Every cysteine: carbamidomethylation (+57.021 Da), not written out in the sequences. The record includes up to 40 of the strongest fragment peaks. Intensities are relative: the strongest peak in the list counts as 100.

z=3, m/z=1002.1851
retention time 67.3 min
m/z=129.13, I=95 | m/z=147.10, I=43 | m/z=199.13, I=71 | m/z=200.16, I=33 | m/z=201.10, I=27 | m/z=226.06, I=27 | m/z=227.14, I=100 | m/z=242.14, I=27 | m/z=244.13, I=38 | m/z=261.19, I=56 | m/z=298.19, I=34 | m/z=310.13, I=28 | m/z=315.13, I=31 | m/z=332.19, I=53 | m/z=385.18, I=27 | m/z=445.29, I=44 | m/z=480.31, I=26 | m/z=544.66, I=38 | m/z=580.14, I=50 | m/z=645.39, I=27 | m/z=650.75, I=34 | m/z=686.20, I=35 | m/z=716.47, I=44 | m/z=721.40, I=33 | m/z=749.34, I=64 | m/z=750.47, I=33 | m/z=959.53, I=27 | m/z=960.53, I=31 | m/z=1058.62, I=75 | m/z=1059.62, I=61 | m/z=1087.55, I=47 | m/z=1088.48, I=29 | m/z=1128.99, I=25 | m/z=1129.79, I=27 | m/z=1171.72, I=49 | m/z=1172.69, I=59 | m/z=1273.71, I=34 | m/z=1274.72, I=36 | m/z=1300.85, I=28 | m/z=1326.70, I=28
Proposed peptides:
1. ILAEANHPLVIQAETMDAGADKAAELANK (confident)
Mods: none; Chemical formula: C129H214N36O44S; Error: -0.0 ppm; Explained intensity: 61%; Bond coverage: 14 of 28; Organism: Mycolicibacterium smegmatis
Ions assigned: 129.13 [y1-H2O], 147.10 [y1], 199.13 [a2], 227.14 [b2], 261.19 [y2], 298.19 [b3], 332.19 [y3], 445.29 [y4], 645.39 [y6], 686.20 [b13²⁺], 716.47 [y7], 749.34 [b7], 959.53 [y9 or b9], 1058.62 [b10], 1059.62 [b10 iso1], 1087.55 [y11], 1088.48 [y11 iso1], 1128.99 [y22²⁺], 1171.72 [b11], 1273.71 [y13]

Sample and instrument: This one is from Mycolicibacterium smegmatis. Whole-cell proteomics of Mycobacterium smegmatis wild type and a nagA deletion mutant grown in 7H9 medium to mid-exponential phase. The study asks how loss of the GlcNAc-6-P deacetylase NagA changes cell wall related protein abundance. Experimental condition: material: whole cells; medium: Middlebrook 7H9; time: mid-exponential phase (OD600 0.8); genotype: nagA deletion mutant. Cleavage enzyme: trypsin. Measured on Orbitrap Fusion. Fragment m/z values are accurate only to about 0.5.